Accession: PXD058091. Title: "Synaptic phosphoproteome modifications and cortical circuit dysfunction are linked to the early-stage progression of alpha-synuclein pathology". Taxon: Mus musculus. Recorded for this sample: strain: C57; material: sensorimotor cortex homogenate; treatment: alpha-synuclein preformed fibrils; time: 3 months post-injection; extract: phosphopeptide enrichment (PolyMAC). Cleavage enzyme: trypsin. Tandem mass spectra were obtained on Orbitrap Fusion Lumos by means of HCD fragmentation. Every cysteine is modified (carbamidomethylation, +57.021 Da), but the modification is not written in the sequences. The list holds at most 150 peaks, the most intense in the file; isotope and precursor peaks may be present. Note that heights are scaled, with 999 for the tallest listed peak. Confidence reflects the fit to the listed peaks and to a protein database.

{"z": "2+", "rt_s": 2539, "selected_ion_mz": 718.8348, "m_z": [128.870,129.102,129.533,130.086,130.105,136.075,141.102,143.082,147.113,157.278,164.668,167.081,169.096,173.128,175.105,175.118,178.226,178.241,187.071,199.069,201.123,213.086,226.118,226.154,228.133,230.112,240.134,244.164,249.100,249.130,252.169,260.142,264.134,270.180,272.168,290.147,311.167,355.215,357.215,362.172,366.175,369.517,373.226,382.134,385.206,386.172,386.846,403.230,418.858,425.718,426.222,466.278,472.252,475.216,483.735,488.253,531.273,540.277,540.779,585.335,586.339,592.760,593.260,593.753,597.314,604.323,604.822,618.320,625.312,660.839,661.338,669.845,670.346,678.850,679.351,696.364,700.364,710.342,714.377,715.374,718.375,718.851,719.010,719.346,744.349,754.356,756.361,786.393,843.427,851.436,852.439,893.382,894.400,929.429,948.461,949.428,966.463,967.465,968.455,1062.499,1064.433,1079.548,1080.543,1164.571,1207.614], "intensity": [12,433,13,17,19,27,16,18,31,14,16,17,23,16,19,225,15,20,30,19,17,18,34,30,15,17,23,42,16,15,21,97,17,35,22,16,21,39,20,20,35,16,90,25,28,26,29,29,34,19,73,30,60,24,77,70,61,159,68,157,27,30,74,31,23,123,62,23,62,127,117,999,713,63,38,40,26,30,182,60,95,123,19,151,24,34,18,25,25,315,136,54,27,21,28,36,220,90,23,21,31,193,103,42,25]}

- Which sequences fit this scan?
  MKLDHELS(+79.97)LDR
Chance of being right: 99%

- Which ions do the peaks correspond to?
  y1 at 175.118; y2 at 290.147; y3 at 403.230; y7(2+) at 475.216; y8 at 1064.433; b2 at 260.142; b3 at 373.226; b4 at 488.253; b5 at 625.312; b6 at 754.356; y4-H3PO4 at 472.252; y5-H3PO4 at 585.335; y6-H3PO4 at 714.377; y7-H3PO4 at 851.436; y7-H3PO4(2+) at 426.222; y8-H3PO4 at 966.463; y8-H3PO4(2+) at 483.735; y9-H3PO4 at 1079.548; y9-H3PO4(2+) at 540.277; y10-H3PO4(2+) at 604.323; b3-H2O at 355.215; b10-H3PO4 at 1164.571; a5 at 597.314; precursor-H3PO4(2+) at 669.845; int(KLD) at 357.215; int(LDH) at 366.175; int(DHE) at 382.134; y9-H3PO4(2+) isotope at 540.779; y5-H3PO4 isotope at 586.339; y10-H3PO4(2+) isotope at 604.822; precursor-H3PO4(2+) isotope at 670.346; y6-H3PO4 isotope at 715.374; y7-H3PO4 isotope at 852.439; y8-H3PO4 isotope at 967.465; y9-H3PO4 isotope at 1080.543

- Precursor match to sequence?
  Theory gives m/z 718.8338; the error is then +1.4 ppm.

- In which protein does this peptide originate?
  DmX-like protein 2 (Dmxl2, Q8BPN8), residues 444 to 454.

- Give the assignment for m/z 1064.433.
  You are looking at y8 at m/z 1064.433, which corresponds to the last 8 residues (DHELSLDR), charge 1+.